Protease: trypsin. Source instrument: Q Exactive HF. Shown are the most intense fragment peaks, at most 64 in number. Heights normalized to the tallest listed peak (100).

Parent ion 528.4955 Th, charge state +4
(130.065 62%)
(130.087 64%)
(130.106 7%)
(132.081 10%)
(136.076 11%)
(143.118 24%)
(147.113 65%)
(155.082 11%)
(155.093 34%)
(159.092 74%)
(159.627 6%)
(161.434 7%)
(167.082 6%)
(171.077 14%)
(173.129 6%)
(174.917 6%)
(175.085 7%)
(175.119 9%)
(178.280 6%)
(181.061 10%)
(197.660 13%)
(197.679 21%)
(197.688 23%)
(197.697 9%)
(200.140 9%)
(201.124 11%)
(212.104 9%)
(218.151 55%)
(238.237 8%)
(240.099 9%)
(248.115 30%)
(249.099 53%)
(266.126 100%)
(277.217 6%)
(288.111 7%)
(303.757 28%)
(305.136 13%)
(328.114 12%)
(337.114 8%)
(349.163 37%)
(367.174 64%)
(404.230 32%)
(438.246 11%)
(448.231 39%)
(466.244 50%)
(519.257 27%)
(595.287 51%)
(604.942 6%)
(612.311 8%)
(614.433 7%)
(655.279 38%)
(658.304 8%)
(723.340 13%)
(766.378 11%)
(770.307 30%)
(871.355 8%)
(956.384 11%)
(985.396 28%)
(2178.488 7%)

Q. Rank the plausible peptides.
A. HQTVEQNTDGRNPDDWAK
Estimated confidence: 99%
Lower-ranked matches: nothing close

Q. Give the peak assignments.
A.
ion	m/z
y1	147.113
y2	218.151
y3	404.230
y4	519.257
b2	266.126
b3	367.174
b4	466.244
b5	595.287
b6	723.340
y1-NH3	130.087
y2-H2O	200.140
y2-NH3	201.124
b2-H2O	248.115
b2-NH3	249.099
b3-H2O	349.163
b3-H2O++	175.085
b4-H2O	448.231
a4	438.246
internal-NP	212.104
internal-PDD	328.114
imm W	159.092

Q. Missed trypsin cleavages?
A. The enzyme failed to cut after R11, giving a count of 1.

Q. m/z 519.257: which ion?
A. The signal at m/z 519.257 is annotated y4: the last 4 residues (DWAK), charge 1+.

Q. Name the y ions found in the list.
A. y1, y2, y3 and y4.